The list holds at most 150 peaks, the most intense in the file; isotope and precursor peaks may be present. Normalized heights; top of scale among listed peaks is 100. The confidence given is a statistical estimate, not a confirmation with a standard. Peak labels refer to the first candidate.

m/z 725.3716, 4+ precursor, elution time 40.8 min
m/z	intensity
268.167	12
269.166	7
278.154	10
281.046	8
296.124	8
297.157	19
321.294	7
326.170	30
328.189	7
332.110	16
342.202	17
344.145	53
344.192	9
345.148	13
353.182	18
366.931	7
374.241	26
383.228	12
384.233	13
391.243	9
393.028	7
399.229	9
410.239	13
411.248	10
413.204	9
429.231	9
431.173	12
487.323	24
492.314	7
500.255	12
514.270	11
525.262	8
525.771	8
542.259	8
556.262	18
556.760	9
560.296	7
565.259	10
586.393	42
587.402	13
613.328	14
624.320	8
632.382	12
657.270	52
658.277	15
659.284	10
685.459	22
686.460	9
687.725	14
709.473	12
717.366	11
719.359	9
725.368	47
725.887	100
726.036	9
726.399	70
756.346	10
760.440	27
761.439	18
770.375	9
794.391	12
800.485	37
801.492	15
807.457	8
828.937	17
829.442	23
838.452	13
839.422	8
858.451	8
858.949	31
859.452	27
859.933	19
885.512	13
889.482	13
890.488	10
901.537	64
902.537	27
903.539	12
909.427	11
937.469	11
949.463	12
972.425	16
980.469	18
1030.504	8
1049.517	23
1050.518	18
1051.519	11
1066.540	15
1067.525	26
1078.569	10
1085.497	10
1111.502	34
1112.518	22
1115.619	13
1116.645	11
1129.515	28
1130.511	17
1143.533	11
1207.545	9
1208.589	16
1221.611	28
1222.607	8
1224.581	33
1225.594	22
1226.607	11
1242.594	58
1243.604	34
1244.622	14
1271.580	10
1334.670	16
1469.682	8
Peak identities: 374.241 is y3+ | 487.323 is y4+ | 586.393 is y5+ | 685.459 is y6+ | 800.485 is y7+ | 901.537 is y8+ | 1115.619 is y10+ | 828.937 is y15++ | 399.229 is b4+ | 1129.515 is b10+ | 565.259 is b10++ | 1242.594 is b11+ | 1111.502 is b10-H2O+ | 556.262 is b10-H2O++ | 1224.581 is b11-H2O+ | 725.368 is prec++++ | 326.170 is internal PEV | 332.110 is internal SED | 413.204 is internal PEVS | 431.173 is internal VSED | 657.270 is internal PEVSED | 556.760 is b10-H2O++ 13C | 658.277 is internal PEVSED 13C | 659.284 is internal PEVSED 13C2 | 686.460 is y6+ 13C | 801.492 is y7+ 13C | 829.442 is y15++ 13C | 902.537 is y8+ 13C | 903.539 is y8+ 13C2 | 1130.511 is b10+ 13C | 1225.594 is b11-H2O+ 13C | 1226.607 is b11-H2O+ 13C2 | 1243.604 is b11+ 13C
Candidate sequences:
1) IEGVDHEFTTIPEVSEDVTDVVLNLK, probable
Formula: C128H204N30O46
Share of listed intensity explained: 41%
Taxon: Myxococcus xanthus
Precursor neutral mass: 2897.457 Da
Residues whose order the peaks leave open: I1-V4, D5-T10, P12-E16, D17-V18, N24-K26
Apparently also in the isolation window: DLDIPQALVSAC[Carbamidomethyl]EGAGLALMK/3 at m/z 724.71, with 278.154 is y2+ | 344.145 is b3+ | 632.382 is y6+ | 760.440 is y8+ | 889.482 is y9+ | 1049.517 is y10+

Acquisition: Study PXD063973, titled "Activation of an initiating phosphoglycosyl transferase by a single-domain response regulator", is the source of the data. This sample is of Myxococcus xanthus DK 1622 origin. Sample details: strain: DK1622 background; material: cells. Proteins were cut into peptides with trypsin. Acquisition: HCD on Orbitrap Exploris 480.